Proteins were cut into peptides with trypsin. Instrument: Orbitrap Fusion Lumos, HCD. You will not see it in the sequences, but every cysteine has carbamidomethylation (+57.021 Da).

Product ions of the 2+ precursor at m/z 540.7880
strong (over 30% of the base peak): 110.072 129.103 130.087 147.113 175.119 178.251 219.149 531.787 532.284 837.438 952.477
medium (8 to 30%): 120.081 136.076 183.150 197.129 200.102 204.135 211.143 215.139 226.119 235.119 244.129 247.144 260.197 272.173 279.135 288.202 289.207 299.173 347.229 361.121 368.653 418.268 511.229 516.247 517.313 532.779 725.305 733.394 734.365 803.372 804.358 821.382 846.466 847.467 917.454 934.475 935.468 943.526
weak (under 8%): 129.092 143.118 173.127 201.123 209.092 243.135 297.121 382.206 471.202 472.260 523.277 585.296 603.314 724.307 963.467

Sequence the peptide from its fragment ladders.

A neutral mass of 1079.561 Da follows from the precursor at m/z 540.7880 with charge 2+.

Stepping through the y ions from the C-terminus, beginning from water plus a proton (19.018):
y1 147.113: +128.095 = K
y2 260.197: +113.084 = L/I
y3 347.229: +87.032 = S
y4 418.268: +71.039 = A
y ion 952.477: +534.209 = a gap that this step does not resolve
Beyond the last y ion, up to the whole peptide (MH+): 128.09 = K

b ladder, read from the N-terminal end, beginning with a proton (1.007):
b2 244.129: +243.122 = a gap that could be D + K, or R + S
b ion 516.247: +272.118 = a gap that this step does not resolve
b ion 821.382: +305.135 = a gap that this step does not resolve
b ion 934.475: +113.093 = L/I
Difference between MH+ less water and the last b ion: 128.08 = K

Across the two ladders, b 244.129 to the complement of y 952.477: 115.03 = a mass that would fit D
Across the two ladders, b 516.247 to the complement of y 418.268: 147.06 = F

Result: K<gap 115.03><gap 272.118>FASLK, incomplete where a mass is shown. L is written for L/I.

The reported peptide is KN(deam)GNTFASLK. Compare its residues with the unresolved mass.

N(deam) accounts for the 115.03 gap (calc. 115.027).
GNT accounts for the 272.118 gap (calc. 272.112).
Whole peptide: calculated 1079.561 Da, measured 1079.561.

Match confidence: near certain
Fragment ions:
120.081 F immonium
129.103 y1-H2O
130.087 y1-NH3
147.113 y1
226.119 b2-H2O
244.129 b2
260.197 y2
347.229 y3
382.206 y7-NH3++
418.268 y4
516.247 b5
531.787 p-H2O++
803.372 b8-H2O
804.358 b8-NH3
821.382 b8
934.475 b9
952.477 y9